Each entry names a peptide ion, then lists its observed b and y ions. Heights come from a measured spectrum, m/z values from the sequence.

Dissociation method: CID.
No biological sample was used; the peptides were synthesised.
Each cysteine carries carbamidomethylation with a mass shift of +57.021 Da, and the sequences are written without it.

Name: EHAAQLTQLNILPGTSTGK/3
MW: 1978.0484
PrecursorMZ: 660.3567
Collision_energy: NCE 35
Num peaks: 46
204.134 2 y2
205.095 1 b4^2
247.134 2 y5^2
267.109 5 b2
269.124 1 b5^2
305.182 6 y3
324.172 97 y7^2
338.146 6 b3
376.190 10 b7^2
380.714 59 y8^2
392.214 17 y4
409.183 10 b4
437.256 9 y9^2
440.220 36 b8^2
493.262 14 y5
494.277 29 y10^2
496.762 75 b9^2
537.242 57 b5
550.819 75 y11^2
553.783 278 b10^2
610.325 561 b11^2
614.848 52 y12^2
647.336 999 y7
650.326 79 b6
666.867 108 b12^2
715.394 92 b13^2
721.914 8 y14^2
743.904 11 b14^2
751.373 32 b7
760.420 765 y8
785.944 11 y15^2
794.428 42 b15^2
821.462 5 y16^2
856.981 5 y17^2
873.504 126 y9
879.432 79 b8
916.979 7 b18^2
925.510 2 y18^2
987.547 140 y10
992.516 37 b9
1100.631 25 y11
1106.559 20 b10
1219.643 27 b11
1228.690 4 y12
1332.727 27 b12
1429.780 1 b13

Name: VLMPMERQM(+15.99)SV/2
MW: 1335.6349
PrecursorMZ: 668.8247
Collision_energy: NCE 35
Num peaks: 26
205.118 8 y2
213.160 101 b2
344.200 96 b3
352.154 18 y3
383.182 6 y6^2
429.222 7 b7^2
441.253 9 b4
480.212 17 y4
493.252 6 b8^2
497.228 709 y8^2
562.748 999 y9^2
566.769 158 b9^2
572.294 26 b5
610.285 293 b10^2
619.291 52 y10^2
636.313 146 y5
701.336 25 b6
765.356 35 y6
857.437 34 b7
896.396 23 y7
985.496 31 b8
993.449 668 y8
1124.490 106 y9
1132.531 17 b9
1219.563 6 b10
1237.574 1 y10

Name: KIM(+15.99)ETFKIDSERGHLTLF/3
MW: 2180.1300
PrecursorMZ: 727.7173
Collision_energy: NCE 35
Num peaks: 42
242.186 48 b2
279.170 162 y2
310.160 67 b5^2
344.195 8 y6^2
380.218 40 y3
389.222 43 b3
422.245 36 y7^2
447.741 84 b7^2
493.302 55 y4
504.283 111 b8^2
518.264 88 b4
530.283 310 y9^2
587.796 208 y10^2
605.313 68 b10^2
619.312 146 b5
669.834 133 b11^2
687.382 141 y6
708.386 225 y12^2
747.885 79 b12^2
766.380 115 b6
776.395 61 b13^2
832.444 88 y14^2
843.484 180 y7
844.925 620 b14^2
894.475 136 b7
896.965 133 y15^2
901.467 999 b15^2
951.991 766 b16^2
970.483 367 y16^2
972.526 61 y8
1007.559 99 b8
1008.533 255 b17^2
1027.025 361 y17^2
1059.558 164 y9
1122.586 108 b9
1174.585 106 y10
1209.618 15 b10
1287.669 53 y11
1338.661 19 b11
1415.764 3 y12
1494.762 6 b12
1551.784 2 b13

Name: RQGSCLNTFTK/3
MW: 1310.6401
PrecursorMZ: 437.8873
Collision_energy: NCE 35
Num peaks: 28
143.087 12 b2^2
147.113 114 y1
198.118 19 y3^2
215.114 89 b4^2
248.160 76 y2
285.167 37 b2
295.129 185 b5^2
305.663 98 y5^2
351.671 999 b6^2
362.205 125 y6^2
395.229 159 y3
408.693 367 b7^2
429.220 820 b4
442.221 33 y7^2
459.217 172 b8^2
485.737 56 y8^2
496.277 299 y4
514.247 52 y9^2
532.751 81 b9^2
578.277 35 y10^2
583.275 360 b10^2
589.251 375 b5
610.320 759 y5
702.335 92 b6
723.404 244 y6
816.378 17 b7
883.434 22 y7
917.426 3 b8

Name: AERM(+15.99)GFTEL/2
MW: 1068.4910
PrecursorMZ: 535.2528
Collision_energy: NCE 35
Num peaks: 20
201.087 34 b2
261.145 47 y2
281.126 11 b5^2
354.660 4 b6^2
357.188 52 b3
362.192 91 y3
405.184 71 b7^2
435.213 14 y7^2
469.705 999 b8^2
499.734 13 y8^2
504.223 86 b4
509.261 17 y4
561.245 26 b5
566.282 9 y5
708.313 292 b6
713.317 34 y6
809.361 296 b7
869.419 82 y7
938.404 109 b8
998.461 1 y8

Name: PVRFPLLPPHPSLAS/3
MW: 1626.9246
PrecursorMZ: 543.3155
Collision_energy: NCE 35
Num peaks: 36
177.087 15 y2
177.118 15 b3^2
197.128 8 b2
250.653 11 b4^2
290.171 5 y3
299.179 50 b5^2
306.161 21 y6^2
353.230 14 b3
355.721 373 b6^2
377.203 5 y4
403.214 390 y8^2
412.263 887 b7^2
459.756 130 y9^2
460.789 183 b8^2
474.256 65 y5
500.298 86 b4
509.316 157 b9^2
516.298 162 y10^2
577.845 108 b10^2
597.351 8 b5
611.315 18 y6
626.372 10 b11^2
669.888 34 b12^2
708.367 114 y7
710.435 420 b6
716.409 35 y13^2
726.430 278 b13^2
761.948 822 b14^2
765.943 21 y14^2
805.420 999 y8
823.519 446 b7
918.504 61 y9
920.572 21 b8
1031.588 4 y10
1128.641 1 y11
1154.683 2 b10

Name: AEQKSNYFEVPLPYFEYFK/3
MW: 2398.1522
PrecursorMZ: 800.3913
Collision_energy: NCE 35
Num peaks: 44
229.124 1 b4^2
229.126 1 y3^2
294.181 7 y2
329.146 21 b3
367.181 1 y5^2
411.193 9 b7^2
448.713 4 y6^2
457.241 46 b4
457.245 46 y3
484.727 36 b8^2
497.239 78 y7^2
544.273 4 b5
549.249 381 b9^2
553.781 4 y8^2
586.287 52 y4
598.783 354 b10^2
602.308 974 y9^2
647.309 65 b11^2
651.842 113 y10^2
658.315 17 b6
703.851 255 b12^2
716.363 16 y11^2
733.356 25 y5
752.378 17 b13^2
789.898 19 y12^2
821.379 73 b7
833.909 11 b14^2
871.429 3 y13^2
896.419 14 y6
907.443 9 b15^2
968.447 42 b8
971.965 29 b16^2
971.967 29 y15^2
993.472 520 y7
1036.014 4 y16^2
1053.496 18 b17^2
1097.490 252 b9
1106.556 58 y8
1196.558 477 b10
1203.609 999 y9
1302.677 30 y10
1406.695 18 b12
1431.719 16 y11
1578.788 1 y12

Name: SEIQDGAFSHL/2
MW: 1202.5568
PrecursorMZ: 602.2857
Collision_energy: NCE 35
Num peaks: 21
217.082 265 b2
269.161 65 y2
316.164 33 y6^2
330.166 186 b3
356.193 135 y3
437.706 41 y8^2
458.225 141 b4
494.248 999 y9^2
503.261 436 y4
536.738 388 b10^2
573.251 420 b5
630.273 25 b6
631.320 350 y6
701.310 279 b7
746.347 623 y7
848.378 79 b8
874.405 495 y8
935.411 51 b9
987.489 313 y9
1072.469 37 b10
1116.532 1 y10